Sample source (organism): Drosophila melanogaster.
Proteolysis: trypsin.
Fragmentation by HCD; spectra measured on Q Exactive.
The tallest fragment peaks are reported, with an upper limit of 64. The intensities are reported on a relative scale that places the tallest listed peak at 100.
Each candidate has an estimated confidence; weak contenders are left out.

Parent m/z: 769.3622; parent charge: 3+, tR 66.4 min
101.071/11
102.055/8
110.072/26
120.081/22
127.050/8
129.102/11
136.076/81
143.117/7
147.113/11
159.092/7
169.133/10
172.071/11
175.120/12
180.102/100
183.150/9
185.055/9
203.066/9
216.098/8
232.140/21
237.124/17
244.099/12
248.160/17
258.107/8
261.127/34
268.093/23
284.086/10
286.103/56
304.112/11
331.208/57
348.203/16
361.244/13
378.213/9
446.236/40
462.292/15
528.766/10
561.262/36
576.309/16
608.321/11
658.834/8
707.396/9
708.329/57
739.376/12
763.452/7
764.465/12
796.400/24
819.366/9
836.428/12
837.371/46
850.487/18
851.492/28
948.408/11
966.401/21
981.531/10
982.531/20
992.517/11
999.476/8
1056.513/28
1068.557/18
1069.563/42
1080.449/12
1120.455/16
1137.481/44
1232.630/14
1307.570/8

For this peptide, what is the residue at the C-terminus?
The residue is arginine (R).

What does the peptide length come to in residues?
Length: 20 residues.

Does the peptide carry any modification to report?
Yes - oxidation on M2.

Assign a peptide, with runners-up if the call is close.
IM[Oxidation]PIHVEYGIGNEEFDDVGR
Certainty: 99%

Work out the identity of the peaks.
[(102.055, "imm E"), (110.072, "imm H"), (120.081, "imm F"), (136.076, "imm Y"), (172.071, "internal GN"), (175.120, "y1"), (232.140, "y2"), (261.127, "b2"), (331.208, "y3"), (348.203, "internal PIH"), (446.236, "y4"), (528.766, "b9^2"), (561.262, "y5"), (576.309, "internal PIHVE"), (608.321, "b5"), (707.396, "b6"), (708.329, "y6"), (739.376, "internal PIHVEY"), (819.366, "y7-H2O"), (836.428, "b7"), (837.371, "y7"), (948.408, "y8-H2O"), (966.401, "y8"), (992.517, "b9-CH4SO"), (1056.513, "b9"), (1080.449, "y9"), (1120.455, "y10-NH3"), (1137.481, "y10"), (1307.570, "y12")]

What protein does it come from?
Recombination repair protein 1 (Rrp1, P27864), residues 499 to 518.

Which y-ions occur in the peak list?
y1, y2, y3, y4, y5, y6, y7, y8, y9, y10 and y12.